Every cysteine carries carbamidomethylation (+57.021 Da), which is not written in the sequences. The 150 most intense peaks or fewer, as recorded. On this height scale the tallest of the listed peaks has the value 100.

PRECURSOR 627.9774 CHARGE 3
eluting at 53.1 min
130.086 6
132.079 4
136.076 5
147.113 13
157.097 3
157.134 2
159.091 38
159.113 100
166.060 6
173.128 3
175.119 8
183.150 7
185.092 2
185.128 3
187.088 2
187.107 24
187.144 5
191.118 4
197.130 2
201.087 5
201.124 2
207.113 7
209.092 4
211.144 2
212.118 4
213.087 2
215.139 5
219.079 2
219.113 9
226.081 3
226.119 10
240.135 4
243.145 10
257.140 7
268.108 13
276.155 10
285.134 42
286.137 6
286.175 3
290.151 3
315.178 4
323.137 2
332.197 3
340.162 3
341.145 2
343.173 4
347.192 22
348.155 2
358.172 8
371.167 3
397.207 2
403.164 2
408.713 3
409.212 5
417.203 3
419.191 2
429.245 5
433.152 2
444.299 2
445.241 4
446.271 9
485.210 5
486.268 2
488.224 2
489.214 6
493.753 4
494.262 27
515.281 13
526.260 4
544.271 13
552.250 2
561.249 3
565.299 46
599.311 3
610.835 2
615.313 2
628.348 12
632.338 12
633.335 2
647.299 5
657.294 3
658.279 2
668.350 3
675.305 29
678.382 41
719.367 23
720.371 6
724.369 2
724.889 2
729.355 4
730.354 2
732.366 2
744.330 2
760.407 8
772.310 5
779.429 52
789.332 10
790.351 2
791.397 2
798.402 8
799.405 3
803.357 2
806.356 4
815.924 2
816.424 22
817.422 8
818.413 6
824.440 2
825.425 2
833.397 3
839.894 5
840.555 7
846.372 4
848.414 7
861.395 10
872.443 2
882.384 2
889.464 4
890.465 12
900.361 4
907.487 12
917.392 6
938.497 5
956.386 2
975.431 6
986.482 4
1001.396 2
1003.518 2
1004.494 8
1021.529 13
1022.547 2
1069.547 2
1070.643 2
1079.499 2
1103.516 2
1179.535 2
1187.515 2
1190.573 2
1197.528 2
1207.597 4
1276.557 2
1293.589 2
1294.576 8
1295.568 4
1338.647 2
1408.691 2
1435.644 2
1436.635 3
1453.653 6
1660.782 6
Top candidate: SVNKDMWNQTLAFAEK (confidence 99%)
PTMs: none; Formula: C83H128N22O26S; Monoisotopic mass: 1880.9091 Da; Mass error: +0.7 ppm; Intensity explained: 57%; Bond coverage: 14 of 15; Source protein: Defective in cullin neddylation protein (SMACR_02077, A0A8S8ZXG9); Protein's organism: Sordaria macrospora; Order not fixed by the main ion series: S1-V2
What each peak is:
  147.11 y1
  276.16 y2
  347.19 y3
  494.26 y4
  565.30 y5
  678.38 y6
  779.43 y7
  907.49 y8
  1021.53 y9
  1207.60 y10
  1338.65 y11
  791.40 y13++
  848.41 y14++
  187.11 b2
  429.25 b4
  544.27 b5
  675.31 b6
  861.40 b7
  975.43 b8
  488.22 b8++
  552.25 b9++
  130.09 y1-NH3
  890.47 y8-NH3
  445.24 y8-H2O++
  1003.52 y9-H2O
  1004.49 y9-NH3
  1190.57 y10-NH3
  1436.64 y12-NH3
  839.89 y14-NH3++
  526.26 b5-H2O
  657.29 b6-H2O
  658.28 b6-NH3
  1187.52 b10-NH3
  159.11 a2
  833.40 a7
  157.13 LA-CO internal
  185.13 LA internal
  187.14 TL-CO internal
  191.12 AF-CO internal
  197.13 TL-H2O internal
  201.09 AE internal
  215.14 TL internal
  219.11 AF internal
  243.15 NK internal
  286.18 TLA internal
  290.15 AFA internal
  332.20 LAF internal
  348.16 FAE internal
  358.17 NKD internal
  419.19 AFAE internal
  433.15 DMW internal
  489.21 NKDM internal
  561.25 KDMW internal
  159.09 Imm-W

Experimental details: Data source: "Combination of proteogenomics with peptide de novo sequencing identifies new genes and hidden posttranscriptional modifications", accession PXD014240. Taxonomy: Sordaria macrospora. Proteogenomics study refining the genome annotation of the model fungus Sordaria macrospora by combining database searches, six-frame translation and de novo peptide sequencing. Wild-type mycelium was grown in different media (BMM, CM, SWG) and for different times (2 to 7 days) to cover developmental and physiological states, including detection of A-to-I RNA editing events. Experimental condition: strain: R19027 (wild type); genotype: wild type; genome: PRJNA391581; material: mycelium; time: 7 days; medium: BMM liquid medium; method: trypsin digestion, pH 8. Protein cleavage by trypsin.